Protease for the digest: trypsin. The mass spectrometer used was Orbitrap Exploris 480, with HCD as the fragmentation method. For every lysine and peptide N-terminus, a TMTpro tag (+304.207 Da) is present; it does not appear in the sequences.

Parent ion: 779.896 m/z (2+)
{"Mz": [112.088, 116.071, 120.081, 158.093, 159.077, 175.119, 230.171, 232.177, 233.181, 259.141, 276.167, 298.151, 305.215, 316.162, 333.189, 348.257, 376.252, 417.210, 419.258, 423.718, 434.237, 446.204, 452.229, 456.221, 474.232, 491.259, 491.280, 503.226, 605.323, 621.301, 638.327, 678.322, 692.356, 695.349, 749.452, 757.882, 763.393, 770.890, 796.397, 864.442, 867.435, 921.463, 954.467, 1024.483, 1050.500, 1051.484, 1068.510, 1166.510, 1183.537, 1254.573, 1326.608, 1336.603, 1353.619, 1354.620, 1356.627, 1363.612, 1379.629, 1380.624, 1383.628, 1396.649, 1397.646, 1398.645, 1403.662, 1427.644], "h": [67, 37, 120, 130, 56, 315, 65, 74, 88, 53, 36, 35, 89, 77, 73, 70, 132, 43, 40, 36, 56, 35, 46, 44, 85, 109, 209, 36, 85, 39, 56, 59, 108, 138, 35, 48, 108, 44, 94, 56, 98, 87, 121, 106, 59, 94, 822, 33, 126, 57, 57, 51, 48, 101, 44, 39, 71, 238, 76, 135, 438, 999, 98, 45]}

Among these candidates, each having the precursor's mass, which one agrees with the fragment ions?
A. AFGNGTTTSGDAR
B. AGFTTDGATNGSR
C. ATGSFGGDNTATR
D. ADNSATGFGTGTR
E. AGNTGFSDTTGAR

Pick D, ADNSATGFGTGTR. The b and y ion matches total 3 for A, 4 for B, 4 for C, 18 for D and 4 for E.

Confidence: almost certain, 99%
Peak labels: 112.088: immonium R-17; 120.081: immonium F; 158.093: y1-17; 159.077: internal SA; 175.119: y1; 259.141: y2-17; 276.167: y2; 305.215: whole tag; 316.162: y3-17; 333.189: y3; 348.257: a1; 376.252: b1; 417.210: y4-17; 434.237: y4; 474.232: y5-17; 491.259: y5; 491.280: b2; 605.323: b3; 621.301: y6-17; 638.327: y6; 678.322: y7-17; 692.356: b4; 695.349: y7; 763.393: b5; 770.890: parent-18^2; 796.397: y8; 864.442: b6; 867.435: y9; 921.463: b7; 954.467: y10; 1166.510: y12-17; 1183.537: y12